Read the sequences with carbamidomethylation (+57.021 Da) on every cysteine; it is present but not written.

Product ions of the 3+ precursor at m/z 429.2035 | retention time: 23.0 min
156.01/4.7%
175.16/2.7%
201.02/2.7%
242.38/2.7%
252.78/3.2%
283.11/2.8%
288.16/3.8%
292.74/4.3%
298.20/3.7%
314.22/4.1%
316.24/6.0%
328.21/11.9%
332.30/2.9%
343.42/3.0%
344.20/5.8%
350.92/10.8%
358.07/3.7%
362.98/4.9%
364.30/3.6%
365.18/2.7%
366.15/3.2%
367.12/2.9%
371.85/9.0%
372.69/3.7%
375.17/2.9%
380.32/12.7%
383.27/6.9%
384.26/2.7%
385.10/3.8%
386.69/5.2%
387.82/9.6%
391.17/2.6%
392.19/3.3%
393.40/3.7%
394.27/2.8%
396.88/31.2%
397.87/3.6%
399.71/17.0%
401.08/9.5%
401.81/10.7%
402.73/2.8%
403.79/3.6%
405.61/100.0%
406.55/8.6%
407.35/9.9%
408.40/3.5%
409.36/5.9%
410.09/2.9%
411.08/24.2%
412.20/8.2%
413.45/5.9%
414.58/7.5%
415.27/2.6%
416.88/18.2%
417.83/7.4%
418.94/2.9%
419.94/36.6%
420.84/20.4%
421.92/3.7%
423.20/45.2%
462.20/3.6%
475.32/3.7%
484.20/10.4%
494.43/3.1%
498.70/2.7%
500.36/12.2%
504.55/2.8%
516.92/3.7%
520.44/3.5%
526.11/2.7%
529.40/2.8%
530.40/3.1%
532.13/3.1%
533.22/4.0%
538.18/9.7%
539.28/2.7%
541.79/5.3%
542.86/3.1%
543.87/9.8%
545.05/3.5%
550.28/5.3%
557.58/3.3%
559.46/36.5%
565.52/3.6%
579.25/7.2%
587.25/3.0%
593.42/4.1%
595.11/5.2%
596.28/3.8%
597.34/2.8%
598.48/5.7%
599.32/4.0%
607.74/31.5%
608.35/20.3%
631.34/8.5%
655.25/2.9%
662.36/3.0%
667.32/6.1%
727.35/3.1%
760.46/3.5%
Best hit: APGHYEFTQVH (confidence 0.99)
PTMs: none
Chemical formula: C59H80N16O17
Calculated mass: 1284.5887 Da
Bond coverage: 6 of 10
Observed mass: 1284.589 Da
Termini: one end was not made by the enzyme
Residues the ladder does not order: G3-E6, Q9-V10
Peak labels:
y1	156.01
b6(2+)	328.21
y6-H2O(2+)	371.85
y3	383.27
b7(2+)	401.81
y10(3+)	405.61
precursor-H2O(3+)	423.20
y4	484.20
y9(2+)	559.46
y10(2+)	607.74
y5	631.34
b6	655.25

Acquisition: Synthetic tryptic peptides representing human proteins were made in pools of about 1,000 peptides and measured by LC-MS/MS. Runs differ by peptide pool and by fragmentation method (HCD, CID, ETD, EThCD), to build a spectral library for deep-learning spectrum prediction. Sample conditions: run type: standard; material: synthetic tryptic peptide pool. Measured on Orbitrap Fusion ETD (CID). Low-resolution MS/MS; allow 0.5 m/z on fragment masses. Material: synthetic peptides.